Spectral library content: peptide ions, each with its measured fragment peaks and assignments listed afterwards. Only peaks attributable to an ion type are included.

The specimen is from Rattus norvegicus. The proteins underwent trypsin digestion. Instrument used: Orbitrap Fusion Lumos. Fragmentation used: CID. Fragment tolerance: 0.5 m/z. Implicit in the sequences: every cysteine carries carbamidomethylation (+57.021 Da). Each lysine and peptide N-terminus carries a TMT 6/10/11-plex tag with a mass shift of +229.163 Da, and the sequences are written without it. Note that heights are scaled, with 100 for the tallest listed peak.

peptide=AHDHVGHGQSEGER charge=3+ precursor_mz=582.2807
345.76	21 (b4 2+)
361.18	9 (y3)
395.26	11 (b5 2+)
450.25	24 (y8 2+)
478.77	17 (y9 2+)
492.29	22 (b7 2+)
520.83	9 (b8 2+)
528.31	21 (y10 2+)
553.29	35 (b3)
554.27	9 (b3 iso1)
576.37	100 (prec-H2O 3+)
596.73	27 (y11 2+)
690.30	16 (b4)
692.92	9 (b11 2+)
762.32	32 (y7)
785.98	16 (b13 2+)
789.37	27 (b5)
846.36	8 (b6)
899.36	9 (y8)
956.36	32 (y9)
Match confidence: 0.99

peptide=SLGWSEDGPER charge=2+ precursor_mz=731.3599
317.25	3 (b1)
441.21	4 (y4-NH3)
458.23	76 (y4)
459.11	4 (y4 iso1)
487.19	3 (b3)
673.37	8 (b4)
722.31	32 (prec-H2O 2+)
889.46	10 (b6)
986.39	4 (b7-H2O)
1004.53	100 (b7)
1032.44	8 (y9)
1061.55	5 (b8)
1145.53	4 (y10)
1287.70	7 (b10)
Match confidence: 0.99

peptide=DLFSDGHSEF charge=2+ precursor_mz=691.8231
345.20	3 (b1)
458.30	3 (b2)
501.29	40 (b7 2+)
519.21	3 (y4)
535.81	18 (b8-H2O 2+)
544.80	56 (b8 2+)
558.23	4 (y5-H2O)
576.22	11 (y5)
605.37	7 (b3)
609.34	87 (b9 2+)
664.51	3 (a4)
682.85	100 (prec-H2O 2+)
807.37	37 (b5)
864.42	20 (b6)
925.43	3 (y8)
1001.50	13 (b7)
1038.46	3 (y9)
Match confidence: 0.99